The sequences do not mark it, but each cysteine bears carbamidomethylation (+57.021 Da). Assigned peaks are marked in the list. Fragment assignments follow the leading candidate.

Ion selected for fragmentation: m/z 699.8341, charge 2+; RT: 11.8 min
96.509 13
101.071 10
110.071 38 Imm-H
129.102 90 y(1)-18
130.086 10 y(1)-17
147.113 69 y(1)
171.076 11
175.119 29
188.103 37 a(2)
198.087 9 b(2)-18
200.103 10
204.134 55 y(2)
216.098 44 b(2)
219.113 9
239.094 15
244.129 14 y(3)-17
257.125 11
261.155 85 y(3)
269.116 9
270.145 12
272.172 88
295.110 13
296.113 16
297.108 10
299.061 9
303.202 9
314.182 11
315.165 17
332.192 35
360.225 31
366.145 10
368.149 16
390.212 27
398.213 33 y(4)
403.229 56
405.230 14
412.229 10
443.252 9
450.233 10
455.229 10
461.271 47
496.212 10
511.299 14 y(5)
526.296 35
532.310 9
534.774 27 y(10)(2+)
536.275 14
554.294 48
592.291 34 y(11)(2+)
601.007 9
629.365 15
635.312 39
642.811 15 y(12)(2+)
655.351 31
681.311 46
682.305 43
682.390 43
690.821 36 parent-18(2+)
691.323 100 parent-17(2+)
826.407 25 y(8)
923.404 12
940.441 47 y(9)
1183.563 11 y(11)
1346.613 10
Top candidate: NTDKNGEELHGGK, 99%
PTMs: none | Molecular formula: C56H91N19O23 | Cleavages seen: 10 of 12 | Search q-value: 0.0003 | Measured neutral mass: 1397.654 Da | Stretches of unproven order: G6-E8

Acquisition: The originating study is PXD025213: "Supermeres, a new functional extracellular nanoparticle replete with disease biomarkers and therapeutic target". The sample was prepared from Homo sapiens. Protein digestion was performed with trypsin. Spectra from Q Exactive Plus, fragmentation method HCD.